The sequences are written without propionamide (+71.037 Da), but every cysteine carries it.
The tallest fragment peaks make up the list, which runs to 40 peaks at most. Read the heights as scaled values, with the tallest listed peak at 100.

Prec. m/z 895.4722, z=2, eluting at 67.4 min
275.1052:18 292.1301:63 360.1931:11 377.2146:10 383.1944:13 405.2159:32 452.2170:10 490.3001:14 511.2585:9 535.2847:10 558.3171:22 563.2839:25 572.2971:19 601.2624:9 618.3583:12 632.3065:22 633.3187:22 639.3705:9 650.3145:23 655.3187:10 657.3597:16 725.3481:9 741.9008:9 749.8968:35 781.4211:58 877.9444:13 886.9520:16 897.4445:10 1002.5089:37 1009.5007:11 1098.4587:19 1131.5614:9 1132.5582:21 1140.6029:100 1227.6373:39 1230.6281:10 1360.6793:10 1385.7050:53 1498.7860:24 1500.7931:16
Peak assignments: 377.2146 y3, 490.3001 y4, 618.3583 y5, 781.4211 y6, 1140.6029 y9, 1227.6373 y10, 1385.7050 y12, 1498.7860 y13, 749.8968 y13^2, 292.1301 b2, 405.2159 b3, 563.2839 b5, 650.3145 b6, 1009.5007 b9, 360.1931 y3-NH3, 275.1052 b2-NH3, 632.3065 b6-H2O, 535.2847 a5, 886.9520 prec-NH3^2
Candidate peptides:
- YQLGTSPYVYQLTTR (very likely)
Elemental formula: C82H124N20O25 | Error: +14.1 ppm | Matched intensity: 66% | Cleavages seen: 8 of 14 | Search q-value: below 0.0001 | From protein: Contactin-associated protein 1 (CNTNAP1, P78357) | Protein positions: 1122-1136 | Organism: Homo sapiens

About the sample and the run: The biological material was derived from Homo sapiens. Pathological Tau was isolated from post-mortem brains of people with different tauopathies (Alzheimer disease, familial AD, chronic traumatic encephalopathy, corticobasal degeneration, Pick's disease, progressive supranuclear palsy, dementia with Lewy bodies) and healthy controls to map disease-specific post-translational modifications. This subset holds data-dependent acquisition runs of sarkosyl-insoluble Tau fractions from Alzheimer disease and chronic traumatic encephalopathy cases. Experimental condition: material: cerebral cortex; clinical group: chronic traumatic encephalopathy; extract: sarkosyl-insoluble fraction. The proteins underwent trypsin digestion. Measurements were performed with timsTOF Pro as the instrument.